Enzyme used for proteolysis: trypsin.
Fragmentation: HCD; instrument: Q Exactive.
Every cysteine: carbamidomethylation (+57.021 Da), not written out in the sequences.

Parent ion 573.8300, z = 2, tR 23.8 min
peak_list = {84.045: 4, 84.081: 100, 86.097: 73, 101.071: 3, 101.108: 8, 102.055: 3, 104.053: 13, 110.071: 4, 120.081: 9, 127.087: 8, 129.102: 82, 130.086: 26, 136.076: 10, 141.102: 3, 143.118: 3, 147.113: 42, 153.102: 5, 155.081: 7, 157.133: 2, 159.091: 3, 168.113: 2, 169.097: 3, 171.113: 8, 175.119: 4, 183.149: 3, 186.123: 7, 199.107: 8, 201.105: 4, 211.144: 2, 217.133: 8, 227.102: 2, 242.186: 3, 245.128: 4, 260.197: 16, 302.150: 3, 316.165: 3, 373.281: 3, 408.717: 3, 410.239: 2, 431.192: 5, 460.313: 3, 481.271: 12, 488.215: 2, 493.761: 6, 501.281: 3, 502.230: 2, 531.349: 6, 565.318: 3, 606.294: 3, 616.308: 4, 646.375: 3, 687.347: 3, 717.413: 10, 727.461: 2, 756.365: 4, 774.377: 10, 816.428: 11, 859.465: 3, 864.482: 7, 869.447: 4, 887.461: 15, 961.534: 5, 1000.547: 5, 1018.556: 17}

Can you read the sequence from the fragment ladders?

Precursor m/z 573.8300 at 2+ works out to 1145.645 Da neutral mass.

y series read C-terminus first; origin at water plus a proton (19.018):
y1 147.113: +128.095 = K
y2 260.197: +113.084 = L/I
y3 373.281: +113.084 = L/I
y4 460.313: +87.032 = S
y5 531.349: +71.036 = A
y6 646.375: +115.026 = D
y7 717.413: +71.038 = A
y8 864.482: +147.069 = F
y9 961.534: +97.052 = P
y10 1018.556: +57.022 = G
Mass difference, last y ion to MH+: 128.10 = K

b-ion ladder, read starting at the N-terminus, from a single proton (1.007):
b2 186.123: +185.116 = maybe G + K; order not shown
b ion 501.281: +315.158 = residues left unassigned
b ion 616.308: +115.027 = D
b ion 687.347: +71.039 = A
b ion 774.377: +87.030 = S
b ion 887.461: +113.084 = L/I
b ion 1000.547: +113.086 = L/I
Gap between the last b ion and the whole peptide (MH+, less water): 128.10 = K

The peptide comes out as KGPFADASLLK, calculated mass 1145.644 Da. The ladders do not distinguish L from I.

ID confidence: 99%
Interpreted peaks:
imm(K-NH3): 84.081
y1-H2O: 129.102
imm(L/I): 86.097
y1: 147.113
y1-NH3: 130.086
y10: 1018.556
y2: 260.197
b9: 887.461
y9²⁺: 481.271
y7: 717.413
b8: 774.377
imm(F): 120.081
a1: 101.108
internal GP-CO: 127.087
internal PF-CO: 217.133
b2: 186.123
y8: 864.482
internal GP: 155.081
y5: 531.349
b10: 1000.547
y9: 961.534
internal PFAD: 431.192
b6: 616.308
b8-H2O: 756.365
internal PF: 245.128
b9-H2O: 869.447
y6: 646.375
b2-NH3: 169.097
a9: 859.465
precursor-NH3²⁺: 565.318
y2-H2O: 242.186
internal PFA: 316.165
b5: 501.281
internal GPF: 302.150
y3: 373.281
b7: 687.347
y4: 460.313
b2-H2O: 168.113
internal PFADA: 502.230